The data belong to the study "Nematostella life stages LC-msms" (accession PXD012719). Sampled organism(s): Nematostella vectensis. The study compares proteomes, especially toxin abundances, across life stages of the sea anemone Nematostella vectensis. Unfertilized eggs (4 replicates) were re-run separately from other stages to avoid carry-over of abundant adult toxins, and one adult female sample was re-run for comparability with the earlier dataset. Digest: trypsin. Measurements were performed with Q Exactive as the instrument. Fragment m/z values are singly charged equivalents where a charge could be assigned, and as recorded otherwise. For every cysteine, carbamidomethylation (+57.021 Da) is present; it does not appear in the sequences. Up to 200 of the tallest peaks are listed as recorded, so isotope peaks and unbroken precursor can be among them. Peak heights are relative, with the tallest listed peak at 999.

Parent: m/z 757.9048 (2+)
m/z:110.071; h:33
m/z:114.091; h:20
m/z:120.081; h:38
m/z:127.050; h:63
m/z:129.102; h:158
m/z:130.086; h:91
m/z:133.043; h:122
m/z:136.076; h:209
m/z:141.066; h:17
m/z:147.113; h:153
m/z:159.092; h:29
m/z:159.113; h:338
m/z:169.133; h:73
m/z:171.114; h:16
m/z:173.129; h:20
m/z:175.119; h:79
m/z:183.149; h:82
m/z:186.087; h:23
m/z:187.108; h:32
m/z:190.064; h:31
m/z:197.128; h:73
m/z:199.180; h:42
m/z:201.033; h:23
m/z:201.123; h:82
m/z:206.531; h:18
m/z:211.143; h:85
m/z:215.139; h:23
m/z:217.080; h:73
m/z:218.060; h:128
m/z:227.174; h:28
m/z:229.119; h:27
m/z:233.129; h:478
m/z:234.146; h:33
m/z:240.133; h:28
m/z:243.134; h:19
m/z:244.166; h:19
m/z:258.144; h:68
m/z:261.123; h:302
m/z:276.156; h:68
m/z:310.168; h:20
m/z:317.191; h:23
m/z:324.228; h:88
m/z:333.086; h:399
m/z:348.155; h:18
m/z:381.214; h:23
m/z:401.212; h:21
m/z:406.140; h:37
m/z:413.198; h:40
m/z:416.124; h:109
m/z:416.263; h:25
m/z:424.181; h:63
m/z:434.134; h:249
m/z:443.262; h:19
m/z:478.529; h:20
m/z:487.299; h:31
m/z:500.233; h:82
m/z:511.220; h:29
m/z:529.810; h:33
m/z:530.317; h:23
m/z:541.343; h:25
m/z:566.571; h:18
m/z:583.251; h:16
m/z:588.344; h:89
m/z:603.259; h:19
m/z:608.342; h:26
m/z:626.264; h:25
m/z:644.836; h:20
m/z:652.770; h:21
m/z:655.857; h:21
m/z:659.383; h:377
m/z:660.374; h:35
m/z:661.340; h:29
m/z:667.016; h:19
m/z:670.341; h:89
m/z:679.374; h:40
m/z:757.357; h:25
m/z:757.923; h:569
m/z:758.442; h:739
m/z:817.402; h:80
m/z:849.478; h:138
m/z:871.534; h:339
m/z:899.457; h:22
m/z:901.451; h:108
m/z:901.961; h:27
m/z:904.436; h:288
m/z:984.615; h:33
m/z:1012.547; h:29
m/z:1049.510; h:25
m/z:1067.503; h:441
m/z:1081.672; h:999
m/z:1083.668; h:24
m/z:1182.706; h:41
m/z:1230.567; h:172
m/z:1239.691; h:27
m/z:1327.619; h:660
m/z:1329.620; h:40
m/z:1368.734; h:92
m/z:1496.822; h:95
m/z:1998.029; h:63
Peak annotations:
- 133.04: a1
- 175.12: y1
- 190.06: a2
- 218.06: b2
- 317.19: y3
- 324.23: PIL internal
- 333.09: b3
- 406.14: a4
- 416.12: b4-H2O
- 416.26: y4
- 434.13: b4
- 487.30: y5
- 541.34: y11++
- 588.34: y6
- 626.26: b6-H2O
- 659.38: y7
- 871.53: y9
- 984.62: y10
- 1081.67: y11
Potential peptides:
- CGDTPILVATAVAAR (prob. 99%)
Formula: C64H111N19O21S
Monoisotopic mass: 1513.7923 Da
Error: +1.8 ppm
Matched intensity: 30%
Measured neutral mass: 1513.795 Da